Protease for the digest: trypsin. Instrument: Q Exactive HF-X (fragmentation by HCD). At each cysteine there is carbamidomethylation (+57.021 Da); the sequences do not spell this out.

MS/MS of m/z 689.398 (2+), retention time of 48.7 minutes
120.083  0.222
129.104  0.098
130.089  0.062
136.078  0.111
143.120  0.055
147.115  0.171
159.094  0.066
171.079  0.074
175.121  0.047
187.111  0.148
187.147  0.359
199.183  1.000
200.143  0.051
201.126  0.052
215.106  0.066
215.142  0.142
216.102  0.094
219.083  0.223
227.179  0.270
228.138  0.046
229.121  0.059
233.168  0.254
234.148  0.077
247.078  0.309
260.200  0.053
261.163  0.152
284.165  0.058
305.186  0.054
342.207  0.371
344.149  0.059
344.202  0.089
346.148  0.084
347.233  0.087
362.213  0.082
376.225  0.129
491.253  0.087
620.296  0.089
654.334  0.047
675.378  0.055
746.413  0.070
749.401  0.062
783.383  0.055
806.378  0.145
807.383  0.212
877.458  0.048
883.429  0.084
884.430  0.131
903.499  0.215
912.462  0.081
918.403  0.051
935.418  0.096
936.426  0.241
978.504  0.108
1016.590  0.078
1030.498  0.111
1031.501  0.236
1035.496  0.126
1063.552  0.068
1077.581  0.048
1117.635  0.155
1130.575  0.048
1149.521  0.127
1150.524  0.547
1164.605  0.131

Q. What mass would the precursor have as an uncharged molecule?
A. The calculation (m/z − 1.00728) × 2 returns 1376.781 Da.

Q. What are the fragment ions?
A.
147.115	y1
260.200	y2
347.233	y3
903.499	y8
1016.590	y9
1117.635	y10
261.163	b2
362.213	b3
129.104	y1-H2O
130.089	y1-NH3
344.202	b3-H2O
233.168	a2
120.083	immonium F

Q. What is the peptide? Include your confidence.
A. FLTLSNQQVSIK - very high
Probable second peptide in the scan: LIDVEWEDAASK (2+, m/z 688.35): b2 227.179, y2 234.148, y3 305.186, b3 342.207, y4 376.225, y5 491.253, y6 620.296, y7 806.378, y8 935.418, y10 1149.521